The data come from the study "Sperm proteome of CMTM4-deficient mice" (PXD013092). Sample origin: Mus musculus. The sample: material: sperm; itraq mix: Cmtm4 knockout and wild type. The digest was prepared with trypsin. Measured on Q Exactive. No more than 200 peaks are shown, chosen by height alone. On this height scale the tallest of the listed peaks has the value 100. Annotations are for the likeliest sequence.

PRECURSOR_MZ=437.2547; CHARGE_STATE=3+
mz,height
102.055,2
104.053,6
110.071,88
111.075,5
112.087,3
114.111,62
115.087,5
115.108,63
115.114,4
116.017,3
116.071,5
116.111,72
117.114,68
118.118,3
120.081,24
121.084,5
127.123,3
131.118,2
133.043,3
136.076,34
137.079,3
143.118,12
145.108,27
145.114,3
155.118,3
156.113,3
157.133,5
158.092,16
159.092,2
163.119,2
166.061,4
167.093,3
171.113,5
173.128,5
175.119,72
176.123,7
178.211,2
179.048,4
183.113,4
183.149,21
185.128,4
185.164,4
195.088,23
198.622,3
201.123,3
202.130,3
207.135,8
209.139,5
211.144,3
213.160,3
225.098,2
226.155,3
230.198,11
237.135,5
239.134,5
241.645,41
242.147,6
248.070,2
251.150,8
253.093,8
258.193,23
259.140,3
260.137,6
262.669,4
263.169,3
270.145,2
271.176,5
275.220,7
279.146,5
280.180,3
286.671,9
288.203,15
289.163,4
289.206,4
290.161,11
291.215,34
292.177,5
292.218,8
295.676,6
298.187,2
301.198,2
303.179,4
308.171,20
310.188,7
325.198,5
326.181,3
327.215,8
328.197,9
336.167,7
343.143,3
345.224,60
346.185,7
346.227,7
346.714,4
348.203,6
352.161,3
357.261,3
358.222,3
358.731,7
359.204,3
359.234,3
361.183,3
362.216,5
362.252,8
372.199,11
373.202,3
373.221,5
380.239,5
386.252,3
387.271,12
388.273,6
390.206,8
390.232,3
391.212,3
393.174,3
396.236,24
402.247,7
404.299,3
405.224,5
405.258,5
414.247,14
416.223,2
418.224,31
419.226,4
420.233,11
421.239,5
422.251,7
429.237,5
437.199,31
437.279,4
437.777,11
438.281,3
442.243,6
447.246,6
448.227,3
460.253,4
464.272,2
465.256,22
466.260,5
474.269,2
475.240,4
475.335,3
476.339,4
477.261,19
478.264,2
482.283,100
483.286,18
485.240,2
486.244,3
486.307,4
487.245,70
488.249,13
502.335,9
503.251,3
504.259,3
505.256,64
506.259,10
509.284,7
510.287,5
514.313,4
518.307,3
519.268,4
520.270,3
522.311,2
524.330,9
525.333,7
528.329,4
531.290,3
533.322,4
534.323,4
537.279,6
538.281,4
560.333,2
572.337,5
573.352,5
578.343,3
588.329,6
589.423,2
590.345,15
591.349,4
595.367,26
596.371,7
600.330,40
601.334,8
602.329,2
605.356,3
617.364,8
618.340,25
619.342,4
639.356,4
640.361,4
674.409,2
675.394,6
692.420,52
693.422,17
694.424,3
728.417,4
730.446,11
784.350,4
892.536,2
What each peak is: y4 (482.283) | immonium H (110.071) | y1 (175.119) | reporter ion (116.111) | b3-H2O (487.245) | reporter ion (117.114) | b3 (505.256) | reporter ion (115.108) | reporter ion (114.111) | y3 (345.224) | y6 (692.420) | y4++ (241.645) | b4-H2O (600.330) | b2 (418.224) | tag ion (145.108) | y5 (595.367) | b4 (618.340) | internal HG (195.088) | b1 (258.193) | y4-NH3 (465.256) | internal IP-CO (183.149) | internal IHG (308.171) | a3 (477.261) | y4 M+1 (483.286) | y6 M+1 (693.422) | y1-NH3 (158.092) | a4 (590.345) | y2 (288.203) | b3-H2O M+1 (488.249) | internal GI-CO (143.118) | a1 (230.198) | b3 M+1 (506.259) | y3-NH3 (328.197) | b4-H2O M+1 (601.334) | internal IH (251.150) | y3-H2O (327.215) | y3 M+1 (346.227) | y1 M+1 (176.123) | y5 M+1 (596.371) | y4++ M+1 (242.147) | y6-NH3 (675.394) | internal PIH (348.203) | immonium H M+1 (111.075) | y4-NH3 M+1 (466.260) | y2-NH3 (271.176) | internal GI (171.113) | internal SI-CO (173.128) | internal PIHG (405.224) | y2 M+1 (289.206) | b4 M+1 (619.342) | b2 M+1 (419.226) | reporter ion (115.114) | internal SI-H2O (183.113) | a4 M+1 (591.349) | y6++ (346.714) | immonium C(cam) (133.043) | internal PIHGI (518.307) | y5-NH3 (578.343) | a2 (390.232) | internal SI (201.123) | internal HG-CO (167.093) | reporter ion M+1 (118.118) | internal IP (211.144) | immonium R-NH3 (112.087) | y6 M+2 (694.424) | internal C[+57.0215]S (248.070) | y8 (892.536) | y4-H2O (464.272) | b7-H2O++ (474.269) | y5++ (298.187) | a3 M+1 (478.264)
Peptide call: [+144.1021]-LC[+57.0215]SIPIHGIR
ID confidence: 99%
Calculated mass: 1308.7458 Da | Explained intensity: 66% | Cleavages seen: 9 of 9 | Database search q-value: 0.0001 | Order taken from the database: none